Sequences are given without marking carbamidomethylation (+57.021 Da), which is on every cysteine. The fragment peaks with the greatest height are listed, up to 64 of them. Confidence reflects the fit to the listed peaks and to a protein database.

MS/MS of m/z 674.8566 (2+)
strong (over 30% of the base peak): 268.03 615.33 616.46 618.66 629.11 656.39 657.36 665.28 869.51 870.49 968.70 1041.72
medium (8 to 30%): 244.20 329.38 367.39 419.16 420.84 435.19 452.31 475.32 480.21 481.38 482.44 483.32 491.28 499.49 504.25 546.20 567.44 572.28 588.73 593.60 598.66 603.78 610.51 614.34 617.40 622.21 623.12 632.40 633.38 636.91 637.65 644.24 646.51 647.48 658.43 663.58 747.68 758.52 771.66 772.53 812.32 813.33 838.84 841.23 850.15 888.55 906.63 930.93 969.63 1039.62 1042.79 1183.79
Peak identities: 491.28 = y4, 812.32 = y7 +SFS, 869.51 = y8 +G, 435.19 = y8++, 968.70 = y9 +V, 1039.62 = y10 +A, 618.66 = y12++ +PV, 480.21 = b5, 771.66 = b8 +GSF, 452.31 = a5, 813.33 = y7 isotope, 870.49 = y8 isotope, 969.63 = y9 isotope
Interpretation: LPVAVGSFSGCVR
Confidence: near certain
Mods: only the fixed ones | Chemical formula: C59H97N17O17S | Intensity explained: 29% | Backbone bonds with an ion: 7 of 12 | Protein: Laminin subunit alpha-5 (LAMA5, A0A8C0Z4K3) | Precursor neutral mass: 1347.699 Da | Order not shown by the fragments: P2-V3, S7-F8, G10-R13

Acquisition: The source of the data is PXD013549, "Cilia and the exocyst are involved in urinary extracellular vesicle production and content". Source species: Canis lupus familiaris. Digestion enzyme: trypsin. Instrument used: LTQ Orbitrap Elite. Fragment masses are of low resolution, good to about 0.5 m/z.